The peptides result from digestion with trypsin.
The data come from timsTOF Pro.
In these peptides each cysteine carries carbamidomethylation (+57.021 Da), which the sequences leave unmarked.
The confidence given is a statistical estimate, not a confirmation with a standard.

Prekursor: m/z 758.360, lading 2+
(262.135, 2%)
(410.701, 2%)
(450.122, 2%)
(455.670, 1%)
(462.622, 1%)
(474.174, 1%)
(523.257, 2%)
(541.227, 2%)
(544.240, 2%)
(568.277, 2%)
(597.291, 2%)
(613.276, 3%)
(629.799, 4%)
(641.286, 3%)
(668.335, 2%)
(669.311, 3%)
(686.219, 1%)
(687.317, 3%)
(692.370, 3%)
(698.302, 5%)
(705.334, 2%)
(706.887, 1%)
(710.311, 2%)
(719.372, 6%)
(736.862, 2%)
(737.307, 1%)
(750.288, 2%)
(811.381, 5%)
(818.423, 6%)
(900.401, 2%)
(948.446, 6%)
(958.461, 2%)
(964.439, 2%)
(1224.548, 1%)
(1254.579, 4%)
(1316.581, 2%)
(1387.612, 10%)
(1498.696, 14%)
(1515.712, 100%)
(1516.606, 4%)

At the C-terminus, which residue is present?
Lysine, symbol K.

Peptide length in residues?
Number of residues: 12.

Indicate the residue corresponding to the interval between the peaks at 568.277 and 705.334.
The difference is 137.057, which corresponds to histidine (H), residue mass 137.059.

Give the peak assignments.
y2+ +DK = 262.135 | y5+ +TYD = 641.286 | y6+ +G = 698.302 | y7+ +I = 811.381 | y8+ +H = 948.446 | y10+ +FE = 1224.548 | y11+ +Y = 1387.612 | b4+ = 568.277 | b5+ +H = 705.334 | b6+ +I = 818.423 | b10+ = 1254.579 | b5-H2O+ = 687.317 | b8-H2O+ = 958.461 | precursor+ = 1515.712

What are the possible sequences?
1) KYFEHIGTYDDK | high, 99%

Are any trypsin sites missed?
1 missed, following K1.